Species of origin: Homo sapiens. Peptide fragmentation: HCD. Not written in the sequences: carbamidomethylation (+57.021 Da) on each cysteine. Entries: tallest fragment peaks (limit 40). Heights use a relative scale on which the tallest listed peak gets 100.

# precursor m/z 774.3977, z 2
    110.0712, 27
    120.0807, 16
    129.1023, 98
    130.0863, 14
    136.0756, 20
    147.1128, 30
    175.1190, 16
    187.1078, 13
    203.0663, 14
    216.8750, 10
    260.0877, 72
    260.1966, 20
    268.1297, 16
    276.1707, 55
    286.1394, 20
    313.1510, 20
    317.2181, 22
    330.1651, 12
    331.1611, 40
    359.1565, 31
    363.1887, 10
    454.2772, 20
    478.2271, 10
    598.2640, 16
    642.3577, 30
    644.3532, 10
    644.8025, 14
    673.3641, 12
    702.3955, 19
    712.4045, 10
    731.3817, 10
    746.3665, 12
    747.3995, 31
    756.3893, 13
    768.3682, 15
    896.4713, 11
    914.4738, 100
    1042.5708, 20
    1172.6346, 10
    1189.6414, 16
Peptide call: SDGVFKPDTFHGLK
ID confidence: almost certain
Molecular formula: C71H106N18O21
Calculated monoisotopic mass: 1546.7780 Da
Error: +1.8 ppm
Matched intensity: 70%
Observed mass: 1546.781 Da
Peak identities: {"914.4738": "y8", "129.1023": "y1-H2O", "260.0877": "b3", "276.1707": "int(FK)", "331.1611": "a4", "359.1565": "b4", "147.1128": "y1", "110.0712": "immonium H", "317.2181": "y3", "1042.5708": "y9", "454.2772": "y4", "260.1966": "y2", "702.3955": "y6", "120.0807": "immonium F", "1189.6414": "y10", "598.2640": "int(PDTFH)", "130.0863": "y1-NH3", "203.0663": "b2", "644.8025": "b12(2+)", "673.3641": "y12(2+)", "896.4713": "y8-H2O"}